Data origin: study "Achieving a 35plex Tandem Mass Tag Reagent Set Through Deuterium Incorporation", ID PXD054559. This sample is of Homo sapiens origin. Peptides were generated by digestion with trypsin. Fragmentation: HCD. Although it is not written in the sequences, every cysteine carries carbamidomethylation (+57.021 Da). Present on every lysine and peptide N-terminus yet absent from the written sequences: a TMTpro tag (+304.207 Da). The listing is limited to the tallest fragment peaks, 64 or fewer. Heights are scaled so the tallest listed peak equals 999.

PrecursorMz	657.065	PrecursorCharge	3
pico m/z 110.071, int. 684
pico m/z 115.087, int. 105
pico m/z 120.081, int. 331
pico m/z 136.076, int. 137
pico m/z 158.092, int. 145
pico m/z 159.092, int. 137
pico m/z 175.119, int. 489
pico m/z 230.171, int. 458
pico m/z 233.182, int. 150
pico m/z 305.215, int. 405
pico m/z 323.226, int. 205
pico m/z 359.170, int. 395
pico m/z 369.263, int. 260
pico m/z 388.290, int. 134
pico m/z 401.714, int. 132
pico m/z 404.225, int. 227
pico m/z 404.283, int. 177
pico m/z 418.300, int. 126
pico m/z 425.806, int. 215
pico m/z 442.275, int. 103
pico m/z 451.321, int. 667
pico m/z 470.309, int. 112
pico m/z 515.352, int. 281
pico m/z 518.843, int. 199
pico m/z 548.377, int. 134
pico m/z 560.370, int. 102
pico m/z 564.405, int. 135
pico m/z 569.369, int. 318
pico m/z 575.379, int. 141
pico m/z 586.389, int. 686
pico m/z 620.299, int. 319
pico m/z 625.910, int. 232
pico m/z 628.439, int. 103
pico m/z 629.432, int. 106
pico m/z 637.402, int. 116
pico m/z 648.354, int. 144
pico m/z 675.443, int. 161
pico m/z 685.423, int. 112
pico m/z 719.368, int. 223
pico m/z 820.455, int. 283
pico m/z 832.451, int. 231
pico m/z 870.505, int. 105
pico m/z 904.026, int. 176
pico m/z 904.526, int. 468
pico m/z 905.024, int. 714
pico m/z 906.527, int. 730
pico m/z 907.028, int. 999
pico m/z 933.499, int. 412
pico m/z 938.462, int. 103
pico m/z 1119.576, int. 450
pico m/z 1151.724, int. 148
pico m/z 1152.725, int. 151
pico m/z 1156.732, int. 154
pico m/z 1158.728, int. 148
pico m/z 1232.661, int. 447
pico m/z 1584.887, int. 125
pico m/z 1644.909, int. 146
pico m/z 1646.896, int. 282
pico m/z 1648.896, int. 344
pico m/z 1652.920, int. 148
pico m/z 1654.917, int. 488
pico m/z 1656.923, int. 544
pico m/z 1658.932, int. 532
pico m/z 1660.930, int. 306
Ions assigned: y1 = 175.119, y9 = 1119.576, y10 = 1232.661, y8 = 933.499, tag ion = 305.215, y5 = 620.299, b4 2+ = 569.369, b1 2+ = 369.263, b5 2+ = 625.910, y7 = 832.451, y3 = 404.225, y6 = 719.368, b2 2+ = 425.806, b3 2+ = 518.843, b6 2+ = 675.443, y1-NH3 = 158.092, immonium W = 159.092
Proposed sequence: KLWTLVSEQTR
P(correct): 99%
Modifications: only the fixed ones; Elemental formula: C77[13C]14H151N19[15N]4O24; Theoretical neutral mass: 1968.1653 Da; Source protein: Large ribosomal subunit protein uL15 (RPL27A, P46776); Location: 77-87; Protein's organism: Homo sapiens